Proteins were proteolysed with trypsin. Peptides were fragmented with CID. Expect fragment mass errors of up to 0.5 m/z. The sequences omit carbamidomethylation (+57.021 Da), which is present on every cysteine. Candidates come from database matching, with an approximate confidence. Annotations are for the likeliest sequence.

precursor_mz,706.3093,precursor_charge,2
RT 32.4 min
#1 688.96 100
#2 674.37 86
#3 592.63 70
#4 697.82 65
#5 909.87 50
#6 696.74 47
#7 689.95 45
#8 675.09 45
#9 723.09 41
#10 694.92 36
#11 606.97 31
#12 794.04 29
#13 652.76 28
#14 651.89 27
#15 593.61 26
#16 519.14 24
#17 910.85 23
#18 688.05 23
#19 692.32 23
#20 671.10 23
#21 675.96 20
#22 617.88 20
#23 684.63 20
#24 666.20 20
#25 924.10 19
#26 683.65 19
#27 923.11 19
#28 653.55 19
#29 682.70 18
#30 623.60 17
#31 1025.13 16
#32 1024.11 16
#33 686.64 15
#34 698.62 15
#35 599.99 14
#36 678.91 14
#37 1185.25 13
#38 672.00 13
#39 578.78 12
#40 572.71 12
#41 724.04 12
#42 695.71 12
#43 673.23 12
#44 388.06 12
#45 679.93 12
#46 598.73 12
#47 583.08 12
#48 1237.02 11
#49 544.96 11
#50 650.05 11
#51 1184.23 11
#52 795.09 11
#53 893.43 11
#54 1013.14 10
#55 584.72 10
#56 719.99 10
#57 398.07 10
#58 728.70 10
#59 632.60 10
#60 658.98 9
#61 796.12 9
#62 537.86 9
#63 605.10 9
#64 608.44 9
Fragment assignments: 688.96 -> b6, 592.63 -> y10++, 689.95 -> b6 isotope, 723.09 -> y6, 794.04 -> y7, 519.14 -> y4, 671.10 -> b6-H2O, 617.88 -> b5, 666.20 -> y5, 923.11 -> y8, 1024.11 -> y9, 599.99 -> b5-H2O, 724.04 -> y6 isotope, 388.06 -> b3, 1184.23 -> y10, 795.09 -> y7 isotope
Proposed peptide: NICTEAGM(ox)CAIR - 0.99
Chemical formula: C54H94N18O20S3
Bond coverage: 7 of 11
Precursor neutral mass: 1410.604 Da
Order not shown by the fragments: N1-I2, C9-R12